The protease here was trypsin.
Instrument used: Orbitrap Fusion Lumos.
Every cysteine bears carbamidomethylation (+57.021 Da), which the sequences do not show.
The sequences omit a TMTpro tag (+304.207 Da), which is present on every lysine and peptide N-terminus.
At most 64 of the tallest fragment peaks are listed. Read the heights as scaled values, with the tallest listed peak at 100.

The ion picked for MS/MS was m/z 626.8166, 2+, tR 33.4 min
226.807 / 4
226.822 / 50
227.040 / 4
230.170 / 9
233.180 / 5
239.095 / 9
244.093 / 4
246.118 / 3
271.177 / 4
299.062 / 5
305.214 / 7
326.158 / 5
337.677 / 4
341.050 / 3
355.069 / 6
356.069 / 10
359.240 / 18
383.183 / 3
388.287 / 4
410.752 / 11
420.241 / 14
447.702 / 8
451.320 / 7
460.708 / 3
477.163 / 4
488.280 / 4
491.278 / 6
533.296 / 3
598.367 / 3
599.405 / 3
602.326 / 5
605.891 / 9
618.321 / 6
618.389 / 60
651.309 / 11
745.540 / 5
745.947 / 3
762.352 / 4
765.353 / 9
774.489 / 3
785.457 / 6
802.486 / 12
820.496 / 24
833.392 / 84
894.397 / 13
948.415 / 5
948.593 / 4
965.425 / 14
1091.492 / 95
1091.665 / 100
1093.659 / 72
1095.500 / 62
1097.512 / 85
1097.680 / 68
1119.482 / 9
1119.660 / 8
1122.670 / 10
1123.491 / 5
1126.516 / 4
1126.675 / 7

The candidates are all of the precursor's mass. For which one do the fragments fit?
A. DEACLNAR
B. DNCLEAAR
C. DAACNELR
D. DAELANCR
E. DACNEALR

Result: E, DACNEALR.

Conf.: near certain, 99%
Peak identities: 271.177: y(2)-NH3; 305.214: whole tag; 359.240: y(3); 420.241: b(1); 488.280: y(4); 491.278: b(2); 602.326: y(5); 651.309: b(3); 762.352: y(6); 765.353: b(4); 833.392: y(7); 894.397: b(5); 948.415: b(6)-NH3; 965.425: b(6)